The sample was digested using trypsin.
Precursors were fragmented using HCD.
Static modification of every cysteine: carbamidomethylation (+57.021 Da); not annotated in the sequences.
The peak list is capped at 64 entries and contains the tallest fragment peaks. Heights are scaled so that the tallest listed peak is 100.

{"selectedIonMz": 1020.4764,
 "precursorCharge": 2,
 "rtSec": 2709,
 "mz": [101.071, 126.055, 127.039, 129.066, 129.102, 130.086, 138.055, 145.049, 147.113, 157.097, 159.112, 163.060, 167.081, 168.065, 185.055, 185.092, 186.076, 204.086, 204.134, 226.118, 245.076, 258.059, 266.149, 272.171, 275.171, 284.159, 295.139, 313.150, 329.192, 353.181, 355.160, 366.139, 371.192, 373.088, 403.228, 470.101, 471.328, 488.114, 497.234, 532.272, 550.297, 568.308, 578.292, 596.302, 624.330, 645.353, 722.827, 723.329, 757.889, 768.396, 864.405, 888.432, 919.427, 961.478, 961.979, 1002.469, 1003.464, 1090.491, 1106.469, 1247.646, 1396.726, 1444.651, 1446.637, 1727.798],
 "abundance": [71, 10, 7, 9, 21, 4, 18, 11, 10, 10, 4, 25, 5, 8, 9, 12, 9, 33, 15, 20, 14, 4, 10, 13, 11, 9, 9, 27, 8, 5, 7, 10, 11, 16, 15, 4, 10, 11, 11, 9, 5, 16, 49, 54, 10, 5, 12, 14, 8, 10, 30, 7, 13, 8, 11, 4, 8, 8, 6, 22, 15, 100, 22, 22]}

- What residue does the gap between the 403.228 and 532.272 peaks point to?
  gap=129.044; residue=glutamate (E); residue mass=129.043

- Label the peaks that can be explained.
  y1 +K = 147.113; y2 +G = 204.134; y3 +A = 275.171; y4 +Q = 403.228; y5 +E = 532.272; y6 +L = 645.353; y8 +NE = 888.432; y9 +D = 1003.464; y10 +S = 1090.491; y13 +PEQ = 1444.651; y13²⁺ = 722.827; y16 +PSV = 1727.798; y16²⁺ = 864.405; b2 +SP = 185.092; b3 +Q = 313.150; b5 +PS = 497.234; b6 +V = 596.302; y1-H2O = 129.102; y1-NH3 = 130.086; y17-H2O²⁺ = 919.427; b2-H2O = 167.081; b3-H2O = 295.139; b6-H2O = 578.292; a2 = 157.097; a6 = 568.308; internal-AG = 129.066; internal-PQ = 226.118; internal-PSV-H2O = 266.149; internal-PSV = 284.159; internal-LEQ-H2O = 353.181; internal-PEQ = 355.160; internal-LEQ = 371.192; imm(Q) = 101.071; y13²⁺ M+1 = 723.329

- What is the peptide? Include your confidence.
  #1 SPQPSVPEQSDNELEQAGK, 0.99

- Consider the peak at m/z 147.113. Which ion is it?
  m/z 147.113, ion y1, the last residue (K), charge 1+.

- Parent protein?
  N-acetyltransferase ESCO1 (ESCO1, Q5FWF5), residues 279 to 297.